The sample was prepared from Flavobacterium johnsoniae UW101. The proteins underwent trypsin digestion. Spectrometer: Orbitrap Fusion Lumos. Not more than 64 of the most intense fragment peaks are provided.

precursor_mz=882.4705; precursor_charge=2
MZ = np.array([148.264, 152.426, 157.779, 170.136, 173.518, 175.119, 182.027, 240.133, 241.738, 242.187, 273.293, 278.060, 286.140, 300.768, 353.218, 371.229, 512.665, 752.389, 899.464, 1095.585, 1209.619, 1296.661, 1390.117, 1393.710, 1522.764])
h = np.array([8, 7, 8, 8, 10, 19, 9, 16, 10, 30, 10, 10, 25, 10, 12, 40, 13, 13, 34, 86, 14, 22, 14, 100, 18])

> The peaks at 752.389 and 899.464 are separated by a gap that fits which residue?
A difference of 147.075 is observed; it matches phenylalanine (F), residue mass 147.068.

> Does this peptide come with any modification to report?
No modifications to list.

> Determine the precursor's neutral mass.
1762.926 Da, which is the difference m/z − 1.00728 multiplied by 2.

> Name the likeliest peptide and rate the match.
LKEPSNPVFVYSLDR
Posterior probability: 99%

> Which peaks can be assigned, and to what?
175.119 y_1; 242.187 b_2; 353.218 b_3-H2O; 371.229 b_3; 752.389 y_6; 899.464 y_7; 1095.585 y_9; 1209.619 y_10; 1296.661 y_11; 1393.710 y_12; 1522.764 y_13

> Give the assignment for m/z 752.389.
m/z 752.389 represents y_6, namely the last 6 residues (VYSLDR), charge 1+.